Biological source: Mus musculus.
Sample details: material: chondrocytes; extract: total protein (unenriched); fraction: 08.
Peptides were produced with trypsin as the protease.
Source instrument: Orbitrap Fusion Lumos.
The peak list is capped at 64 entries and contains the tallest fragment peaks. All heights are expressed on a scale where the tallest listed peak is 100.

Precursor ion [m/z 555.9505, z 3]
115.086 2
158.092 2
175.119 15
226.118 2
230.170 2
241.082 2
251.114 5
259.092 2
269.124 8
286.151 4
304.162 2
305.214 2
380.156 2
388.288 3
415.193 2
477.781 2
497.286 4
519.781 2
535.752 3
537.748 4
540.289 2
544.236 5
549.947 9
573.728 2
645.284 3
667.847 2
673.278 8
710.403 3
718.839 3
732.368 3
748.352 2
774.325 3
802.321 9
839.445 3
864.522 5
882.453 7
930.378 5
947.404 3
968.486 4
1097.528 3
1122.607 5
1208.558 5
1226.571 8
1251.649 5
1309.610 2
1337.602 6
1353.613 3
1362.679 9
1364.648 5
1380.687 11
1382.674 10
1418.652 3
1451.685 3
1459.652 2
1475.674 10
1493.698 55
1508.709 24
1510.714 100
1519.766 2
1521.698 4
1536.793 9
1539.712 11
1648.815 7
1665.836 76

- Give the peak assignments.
  175.12 y1+ | 304.16 y2+ | 864.52 y4+ | 497.29 y5++ | 1122.61 y6+ | 1251.65 y7+ | 1380.69 y8+ | 1536.79 y9+ | 286.15 b2+ | 415.19 b3+ | 544.24 b4+ | 673.28 b5+ | 802.32 b6+ | 930.38 b7+ | 1362.68 b8+ | 158.09 y1-NH3+ | 1519.77 y9-NH3+ | 269.12 b2-NH3+ | 645.28 a5+ | 774.33 a6+ | 549.95 precursor-H2O+++ | 1665.84 precursor+ | 305.21 cleaved tag

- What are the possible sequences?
  EREEEEQK(+304.21)ER 0.99

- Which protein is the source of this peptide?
  Apoptotic chromatin condensation inducer in the nucleus (Acin1, Q9JIX8), residues 1253 to 1262.

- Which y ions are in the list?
  y1, y2, y4, y5, y6, y7, y8 and y9.

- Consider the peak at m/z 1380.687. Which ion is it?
  The peak at m/z 1380.687 is y8+: the last 8 residues (EEEEQKER), charge 1+.